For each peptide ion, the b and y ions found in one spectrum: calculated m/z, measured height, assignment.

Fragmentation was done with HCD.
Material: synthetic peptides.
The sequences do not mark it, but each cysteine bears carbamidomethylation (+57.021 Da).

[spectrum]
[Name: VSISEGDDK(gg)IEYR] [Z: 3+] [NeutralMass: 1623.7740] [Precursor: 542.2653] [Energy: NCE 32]
m/z,Relative,annotation
175.119,250,y1
187.108,450,b2
290.658,20,y4++
338.182,780,y2
387.224,10,b4
411.727,80,y5++
467.225,1000,y3
469.241,100,y6++
526.754,120,y7++
555.265,340,y8++
580.309,820,y4
619.786,150,y9++
644.307,10,b11++
663.302,990,y10++
688.315,10,b7
719.844,190,y11++
763.360,200,y12++
822.447,310,y5
937.474,300,y6
1052.501,250,y7
1109.522,850,y8
1238.565,230,y9
1325.597,620,y10

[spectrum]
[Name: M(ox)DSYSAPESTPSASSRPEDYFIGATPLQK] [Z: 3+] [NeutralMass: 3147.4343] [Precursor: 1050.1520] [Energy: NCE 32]
m/z,Relative,annotation
147.113,35,y1
263.070,651,b2
275.171,151,y2
350.102,337,b3
388.255,23,y3
485.308,849,y4
513.165,58,b4
586.356,128,y5
600.197,47,b5
657.393,35,y6
671.234,70,b6
714.414,174,y7
827.499,47,y8
904.963,35,y16++
940.481,23,y17++
974.567,23,y9
983.997,12,y18++
1032.523,302,y19++
1083.047,70,y20++
1126.563,128,y21++
1137.630,81,y10
1191.085,35,y22++
1239.611,1000,y23++
1252.657,23,y11
1275.130,174,y24++
1318.646,174,y25++
1400.177,58,y26++
1443.693,35,y27++

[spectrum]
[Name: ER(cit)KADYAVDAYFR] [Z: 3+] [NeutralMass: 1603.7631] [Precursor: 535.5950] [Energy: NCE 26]
m/z,Relative,annotation
175.119,20,y1
287.135,10,b2
322.187,80,y2
336.161,30,y5++
382.682,20,b6++
385.695,60,y6++
418.201,110,b7++
467.735,30,b8++
485.251,220,y3
525.249,40,b9++
556.288,320,y4
601.294,20,b5
659.825,30,y11++
671.315,1000,y5
764.357,20,b6
770.383,290,y6
835.394,120,b7
841.420,50,y7

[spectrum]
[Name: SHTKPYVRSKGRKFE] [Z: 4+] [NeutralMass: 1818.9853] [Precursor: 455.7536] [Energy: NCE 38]
m/z,Relative,annotation
148.060,70,y1
152.085,60,b4+++
225.098,510,b2
295.129,20,y2
326.146,60,b3
423.224,20,y3
456.258,140,y11+++
498.956,20,y12+++
504.291,20,y8++
509.295,20,b13+++
532.639,10,y13+++
553.825,110,y9++
558.318,20,b14+++
578.325,10,y14+++
592.830,20,b10++
635.357,220,y10++
636.346,70,y5
683.883,1000,y11++
747.931,20,y12++
798.454,10,y13++
851.473,30,y7

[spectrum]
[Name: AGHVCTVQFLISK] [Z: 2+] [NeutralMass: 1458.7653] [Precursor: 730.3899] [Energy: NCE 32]
m/z,Relative,annotation
147.113,160,y1
234.145,580,y2
266.125,1000,b3
347.229,230,y3
363.174,30,b7++
365.193,300,b4
427.203,120,b8++
460.313,120,y4
500.737,140,b9++
525.224,110,b5
557.279,30,b10++
607.381,110,y5
626.271,80,b6
657.337,20,b12++
666.361,230,y11++
694.871,60,y12++
725.340,180,b7
834.508,60,y7
853.398,310,b8
935.556,110,y8
1000.467,380,b9
1095.587,420,y9
1113.551,230,b10
1194.655,200,y10
1226.635,60,b11

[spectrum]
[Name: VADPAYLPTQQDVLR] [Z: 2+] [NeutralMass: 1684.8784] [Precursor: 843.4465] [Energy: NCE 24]
m/z,Relative,annotation
171.113,10,b2
175.119,10,y1
286.140,50,b3
288.203,10,y2
383.193,10,b4
387.271,10,y3
454.230,80,b5
478.762,20,y8++
535.304,20,y9++
617.293,230,b6
630.357,20,y5
700.880,480,y12++
730.377,390,b7
758.394,90,y13++
859.463,20,y7
956.516,1000,y8
1069.600,330,y9
1232.663,130,y10
1303.700,30,y11
1400.753,40,y12

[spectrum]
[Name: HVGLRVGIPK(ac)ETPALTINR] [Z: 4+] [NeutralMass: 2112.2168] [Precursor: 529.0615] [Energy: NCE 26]
m/z,Relative,annotation
175.119,40,y1
237.135,170,b2
252.150,40,y4++
282.174,30,b5++
289.162,80,y2
308.692,40,y5++
367.229,100,b10+++
392.737,750,y7++
402.246,230,y3
410.244,90,b11+++
416.761,350,b8++
443.261,80,y8++
443.926,560,b12+++
465.288,20,b9++
476.277,40,b13+++
499.956,50,b14+++
503.294,720,y4
550.340,520,b10++
571.333,50,b16+++
614.862,660,b11++
616.378,530,y5
665.385,1000,b12++
687.415,290,y6
713.912,10,b13++
749.430,590,b14++
784.468,970,y7
805.972,80,b15++
832.515,230,b8
885.515,70,y8
1014.558,10,y9

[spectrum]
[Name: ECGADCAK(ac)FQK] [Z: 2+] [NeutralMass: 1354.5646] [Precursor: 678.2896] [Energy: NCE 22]
m/z,Relative,annotation
147.113,410,y1
275.171,360,y2
290.081,360,b2
418.139,70,b4
422.240,880,y3
469.724,50,y7++
533.166,40,b5
533.753,210,y9++
592.345,380,y4
613.768,190,y10++
663.382,320,y5
823.413,570,y6
934.339,90,b8
938.440,1000,y7
1009.477,120,y8
1066.499,810,y9

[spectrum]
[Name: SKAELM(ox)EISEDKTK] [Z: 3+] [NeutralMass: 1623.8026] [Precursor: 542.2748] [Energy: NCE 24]
m/z,Relative,annotation
147.113,30,y1
188.631,40,y3++
216.134,220,b2
248.160,30,y2
287.171,30,b3
338.670,80,b6++
354.182,140,y6++
376.255,40,y3
403.192,190,b7++
410.724,120,y7++
416.214,50,b4
459.734,60,b8++
475.245,30,y8++
491.282,70,y4
503.250,60,b9++
529.298,100,b5
548.763,60,y9++
605.305,100,y10++
620.325,140,y5
625.284,20,b11++
669.826,90,y11++
676.333,80,b6
689.332,40,b12++
705.345,1000,y12++
707.357,870,y6
739.856,30,b13++
805.376,400,b7
820.441,100,y7
918.460,50,b8
949.484,80,y8
1249.562,10,b11

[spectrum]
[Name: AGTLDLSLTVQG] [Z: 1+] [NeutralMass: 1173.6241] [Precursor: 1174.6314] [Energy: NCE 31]
m/z,Relative,annotation
204.098,416,y2
230.114,234,b3
303.166,182,y3
343.198,169,b4
458.225,1000,b5
571.309,610,b6
658.341,740,b7
771.425,286,b8
872.472,117,b9

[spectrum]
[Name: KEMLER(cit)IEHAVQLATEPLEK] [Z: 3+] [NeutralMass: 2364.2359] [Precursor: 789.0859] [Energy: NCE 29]
m/z,Relative,annotation
147.113,60,y1
258.145,40,b2
486.292,190,y4
584.295,90,b9++
619.814,120,b10++
668.367,30,y12++
669.348,70,b11++
716.383,80,y6
733.377,140,b12++
787.420,130,y7
789.430,1000,y14++
789.919,70,b13++
825.438,20,b14++
867.973,30,y15++
900.504,90,y8
901.481,70,b7
940.483,20,b16++
1028.562,130,y9
1054.556,70,y18++
1119.078,100,y19++
1127.631,90,y10
1198.668,30,y11

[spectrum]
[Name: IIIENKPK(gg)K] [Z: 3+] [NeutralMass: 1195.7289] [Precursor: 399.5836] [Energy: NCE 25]
m/z,Relative,annotation
147.113,50,y1
227.175,290,b2
356.224,50,b6++
364.724,100,y5++
404.750,240,b7++
429.246,110,y6++
485.788,1000,y7++
486.303,620,y3
542.330,340,y8++
614.398,70,y4
711.440,50,b6
728.441,190,y5
808.493,50,b7
857.484,170,y6

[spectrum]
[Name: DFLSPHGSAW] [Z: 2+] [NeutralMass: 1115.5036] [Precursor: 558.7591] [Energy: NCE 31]
m/z,Relative,annotation
205.097,290,y1
263.103,1000,b2
276.134,80,y2
371.169,10,y7++
376.187,140,b3
420.188,30,y4
427.711,110,y8++
463.219,50,b4
501.246,10,y9++
557.247,670,y5
654.299,730,y6
697.330,20,b6
741.331,660,y7
754.352,20,b7
841.384,70,b8
854.416,610,y8
912.421,80,b9